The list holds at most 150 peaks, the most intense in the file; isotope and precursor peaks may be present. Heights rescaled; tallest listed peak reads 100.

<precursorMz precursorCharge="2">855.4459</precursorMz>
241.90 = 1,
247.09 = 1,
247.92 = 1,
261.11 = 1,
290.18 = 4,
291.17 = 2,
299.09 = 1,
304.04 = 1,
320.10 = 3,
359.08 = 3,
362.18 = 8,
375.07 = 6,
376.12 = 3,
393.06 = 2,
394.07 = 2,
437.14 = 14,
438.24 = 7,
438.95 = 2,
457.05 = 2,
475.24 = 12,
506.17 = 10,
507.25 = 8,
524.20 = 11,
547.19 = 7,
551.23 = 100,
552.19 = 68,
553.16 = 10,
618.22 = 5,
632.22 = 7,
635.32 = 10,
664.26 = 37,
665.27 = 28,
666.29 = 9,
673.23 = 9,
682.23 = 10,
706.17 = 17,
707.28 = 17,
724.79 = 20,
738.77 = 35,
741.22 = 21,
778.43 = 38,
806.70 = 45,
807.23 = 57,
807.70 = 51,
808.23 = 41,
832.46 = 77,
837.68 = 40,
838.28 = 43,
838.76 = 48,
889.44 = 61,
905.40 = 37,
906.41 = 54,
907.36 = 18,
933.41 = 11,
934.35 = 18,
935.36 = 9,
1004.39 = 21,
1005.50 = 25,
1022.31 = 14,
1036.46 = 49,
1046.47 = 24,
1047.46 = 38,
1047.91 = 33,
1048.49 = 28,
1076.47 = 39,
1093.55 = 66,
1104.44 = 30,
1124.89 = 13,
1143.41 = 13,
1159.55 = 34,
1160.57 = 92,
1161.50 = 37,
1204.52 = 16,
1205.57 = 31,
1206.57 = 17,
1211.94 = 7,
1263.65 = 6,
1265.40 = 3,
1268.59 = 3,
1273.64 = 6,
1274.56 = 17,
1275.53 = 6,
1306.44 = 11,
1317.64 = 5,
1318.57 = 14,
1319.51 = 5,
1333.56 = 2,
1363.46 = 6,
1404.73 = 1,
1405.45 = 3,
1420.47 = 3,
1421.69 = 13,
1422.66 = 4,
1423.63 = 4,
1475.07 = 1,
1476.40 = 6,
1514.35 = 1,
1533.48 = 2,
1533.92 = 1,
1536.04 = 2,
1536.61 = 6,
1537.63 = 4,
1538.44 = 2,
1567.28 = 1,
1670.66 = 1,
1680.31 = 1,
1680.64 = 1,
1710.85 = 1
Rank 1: YTQLEAVQLLNFDR [very likely, 90%]
Mods: none | Molecular formula: C77H120N20O24 | Calculated mass: 1708.8784 Da | Precursor mass error: -0.7 ppm | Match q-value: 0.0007 | Organism: Saccharomyces cerevisiae | Order taken from the database: Y1-Q3, D13-R14
Assignments:
551.23,y(4)
905.40,y(7)
664.26,y(5)
1159.55,b(10)
1046.47,b(9)
1004.39,y(8)
706.17,b(6)
1204.52,y(10)
437.14,y(3)
933.41,b(8)
635.32,b(5)
506.17,b(4)
1273.64,b(11)
375.07,b(3)-H2O
618.22,b(5)-NH3
1317.64,y(11)
290.18,y(2)
1420.47,b(12)
393.06,b(3)
247.09,b(2)-H2O

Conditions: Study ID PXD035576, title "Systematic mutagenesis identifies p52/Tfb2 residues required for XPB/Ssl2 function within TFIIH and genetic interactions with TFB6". The sample was sourced from Saccharomyces cerevisiae. Experimental condition: material: Rad3-protein A immunoprecipitate (TFIIH) from whole-cell extract; medium: CSM minus leucine; extract: IgG pull-down, TEV elution, trypsin digest. Peptides were produced with trypsin as the protease. MS/MS acquired on Orbitrap Eclipse. MS2 resolution: low (0.5 m/z tolerance).